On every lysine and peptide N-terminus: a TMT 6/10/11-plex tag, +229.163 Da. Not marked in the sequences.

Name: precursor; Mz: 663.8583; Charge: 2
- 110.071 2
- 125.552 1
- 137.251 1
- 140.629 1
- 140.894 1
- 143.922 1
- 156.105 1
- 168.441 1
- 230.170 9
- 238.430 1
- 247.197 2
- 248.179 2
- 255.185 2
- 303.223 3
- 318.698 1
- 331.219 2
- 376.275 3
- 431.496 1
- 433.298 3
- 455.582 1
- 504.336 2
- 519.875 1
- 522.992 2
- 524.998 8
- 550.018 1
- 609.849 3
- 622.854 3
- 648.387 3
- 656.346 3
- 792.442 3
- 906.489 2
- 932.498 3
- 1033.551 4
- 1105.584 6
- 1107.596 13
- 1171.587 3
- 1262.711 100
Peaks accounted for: y1+ +K at 376.275 | y2+ +G at 433.298 | y3+ +A at 504.336 | y5+ +GS at 648.387 | y7+ +GS at 792.442 | b1+ +T at 331.219 | y9-CH4SO+ at 932.498 | a1+ at 303.223 | cleaved tag at 230.170
Peptide: TGM[Oxidation]GSGSAGK (confidence 90%)
Modifications: oxidation on M3 | Molecular formula: C48[13C]8H97N13[15N]2O19S | Calculated monoisotopic mass: 1325.7015 Da | Share of listed intensity explained: 15% | Bond coverage: 6 of 9 | Protein: C2 domain-containing protein 5 (C2CD5, A0A8C0NZG6)

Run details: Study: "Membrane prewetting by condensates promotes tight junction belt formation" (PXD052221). Organism(s): Canis lupus familiaris. The digestion used trypsin. The mass spectrometer was Orbitrap Fusion Lumos.